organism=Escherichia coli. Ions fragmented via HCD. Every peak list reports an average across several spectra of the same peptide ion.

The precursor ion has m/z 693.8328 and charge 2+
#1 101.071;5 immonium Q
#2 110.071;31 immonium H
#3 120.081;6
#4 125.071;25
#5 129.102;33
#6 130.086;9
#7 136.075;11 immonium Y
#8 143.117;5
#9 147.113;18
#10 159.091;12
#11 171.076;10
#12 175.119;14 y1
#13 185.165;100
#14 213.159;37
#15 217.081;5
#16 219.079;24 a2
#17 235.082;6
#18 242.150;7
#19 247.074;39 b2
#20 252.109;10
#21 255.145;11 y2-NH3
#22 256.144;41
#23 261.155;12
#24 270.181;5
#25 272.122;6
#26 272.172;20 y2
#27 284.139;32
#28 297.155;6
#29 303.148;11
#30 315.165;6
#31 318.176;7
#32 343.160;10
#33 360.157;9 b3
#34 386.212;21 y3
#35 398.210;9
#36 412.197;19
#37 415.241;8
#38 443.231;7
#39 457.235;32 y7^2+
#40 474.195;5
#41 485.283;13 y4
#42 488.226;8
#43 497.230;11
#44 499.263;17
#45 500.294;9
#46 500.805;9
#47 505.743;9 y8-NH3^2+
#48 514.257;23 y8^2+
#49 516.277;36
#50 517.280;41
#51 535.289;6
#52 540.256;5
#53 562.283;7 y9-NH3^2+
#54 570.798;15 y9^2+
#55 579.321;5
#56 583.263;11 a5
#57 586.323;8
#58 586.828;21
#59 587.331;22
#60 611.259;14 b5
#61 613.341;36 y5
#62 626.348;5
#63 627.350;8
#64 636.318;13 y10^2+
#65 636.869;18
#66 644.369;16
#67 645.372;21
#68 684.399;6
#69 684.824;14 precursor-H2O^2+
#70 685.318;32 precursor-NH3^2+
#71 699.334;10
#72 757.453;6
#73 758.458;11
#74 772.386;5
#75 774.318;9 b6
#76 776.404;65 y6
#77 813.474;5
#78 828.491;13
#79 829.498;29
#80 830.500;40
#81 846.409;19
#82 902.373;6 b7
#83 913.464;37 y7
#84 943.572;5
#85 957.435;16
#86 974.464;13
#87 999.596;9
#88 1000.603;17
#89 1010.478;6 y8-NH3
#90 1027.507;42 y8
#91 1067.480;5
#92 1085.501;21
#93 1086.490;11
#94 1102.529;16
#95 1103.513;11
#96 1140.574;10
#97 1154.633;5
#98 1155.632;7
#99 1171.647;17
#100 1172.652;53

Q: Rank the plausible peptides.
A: DMINHYQVNPR - very high

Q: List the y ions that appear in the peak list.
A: y1, y2, y3, y4, y5, y6, y7, y8, y9 and y10.